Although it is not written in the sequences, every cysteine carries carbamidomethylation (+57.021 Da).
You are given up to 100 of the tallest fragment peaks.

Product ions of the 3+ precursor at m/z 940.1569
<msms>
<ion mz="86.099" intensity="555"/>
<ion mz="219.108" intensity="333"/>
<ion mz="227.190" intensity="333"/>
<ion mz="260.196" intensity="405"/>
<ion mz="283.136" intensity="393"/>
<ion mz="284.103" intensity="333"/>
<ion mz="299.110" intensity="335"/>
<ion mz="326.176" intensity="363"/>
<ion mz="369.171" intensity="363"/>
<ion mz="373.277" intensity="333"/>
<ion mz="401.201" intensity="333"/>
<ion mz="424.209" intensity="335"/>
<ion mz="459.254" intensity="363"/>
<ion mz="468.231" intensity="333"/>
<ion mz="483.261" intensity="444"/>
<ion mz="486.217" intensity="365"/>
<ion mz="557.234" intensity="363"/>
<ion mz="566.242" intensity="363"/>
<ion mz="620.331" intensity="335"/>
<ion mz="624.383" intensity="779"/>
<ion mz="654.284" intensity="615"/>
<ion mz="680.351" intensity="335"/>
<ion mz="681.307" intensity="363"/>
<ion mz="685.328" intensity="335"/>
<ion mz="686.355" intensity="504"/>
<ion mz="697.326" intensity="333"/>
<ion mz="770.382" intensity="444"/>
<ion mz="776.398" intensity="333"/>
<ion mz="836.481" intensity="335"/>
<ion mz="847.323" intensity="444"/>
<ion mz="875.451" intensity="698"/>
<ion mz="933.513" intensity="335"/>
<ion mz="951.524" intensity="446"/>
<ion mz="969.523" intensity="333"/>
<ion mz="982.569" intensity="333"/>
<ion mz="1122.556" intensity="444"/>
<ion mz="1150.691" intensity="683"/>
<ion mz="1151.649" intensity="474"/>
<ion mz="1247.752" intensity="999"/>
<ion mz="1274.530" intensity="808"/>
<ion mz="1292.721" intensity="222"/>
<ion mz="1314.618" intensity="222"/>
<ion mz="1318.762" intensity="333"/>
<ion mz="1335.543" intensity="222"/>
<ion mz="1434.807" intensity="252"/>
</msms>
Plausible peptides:
1. AGLGPGDFDWEELLAPPAPGQDLVILK, probability 60%
Peak annotations: 1247.752 y12 | 1274.530 b12 | 624.383 y12²⁺ | 1150.691 y11 | 86.099 L/I immonium | 260.196 y2 | 373.277 y3 | 697.326 b8-H2O | 1318.762 y13

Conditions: Sampled organism(s): Homo sapiens. Sample details: material: induced pluripotent stem cells; strain: 32R1-P32. The protease used was trypsin. Mass spectrometer used: TripleTOF 5600.